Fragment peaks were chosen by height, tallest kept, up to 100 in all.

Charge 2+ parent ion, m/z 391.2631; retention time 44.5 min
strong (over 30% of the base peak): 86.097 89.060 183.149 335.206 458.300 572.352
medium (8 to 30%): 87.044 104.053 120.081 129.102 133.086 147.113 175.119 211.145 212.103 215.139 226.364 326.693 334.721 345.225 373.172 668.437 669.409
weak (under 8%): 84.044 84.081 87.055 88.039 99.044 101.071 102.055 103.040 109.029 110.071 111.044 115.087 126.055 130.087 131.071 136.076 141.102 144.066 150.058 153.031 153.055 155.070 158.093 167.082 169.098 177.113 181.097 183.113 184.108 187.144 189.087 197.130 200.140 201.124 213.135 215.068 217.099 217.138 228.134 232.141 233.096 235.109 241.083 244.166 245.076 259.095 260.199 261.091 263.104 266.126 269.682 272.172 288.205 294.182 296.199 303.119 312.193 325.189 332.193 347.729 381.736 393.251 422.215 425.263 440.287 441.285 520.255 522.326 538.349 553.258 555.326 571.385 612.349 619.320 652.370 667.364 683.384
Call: IPIPTLK
Assignment confidence: 75%
Lower-ranked matches: IPLPTIK (confidence 15%)
Mass alone cannot separate the I and L versions.
Neutral mass: 780.512 Da
Annotated peaks (first sequence): 84.081 = imm. K-NH3, 86.097 = imm. L/I, 129.102 = y1-H2O, 130.087 = y1-NH3, 147.113 = y1, 183.149 = a2, 211.145 = b2, 260.199 = y2, 294.182 = int IPT-H2O, 312.193 = int IPT, 334.721 = y6++, 440.287 = y4-H2O, 458.300 = y4, 522.326 = b5, 571.385 = y5, 668.437 = y6
Likely co-fragmented peptide: LPNLLGR/2 at m/z 391.75, with 175.119 = y1, 232.141 = y2, 325.189 = b3, 345.225 = y3, 572.352 = y5, 669.409 = y6

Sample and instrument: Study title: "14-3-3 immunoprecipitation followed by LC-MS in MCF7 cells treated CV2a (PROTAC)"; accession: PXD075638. The sample was taken from Homo sapiens. Protein digestion was performed with trypsin. The spectra come from Orbitrap Exploris 480, and fragmentation was by HCD.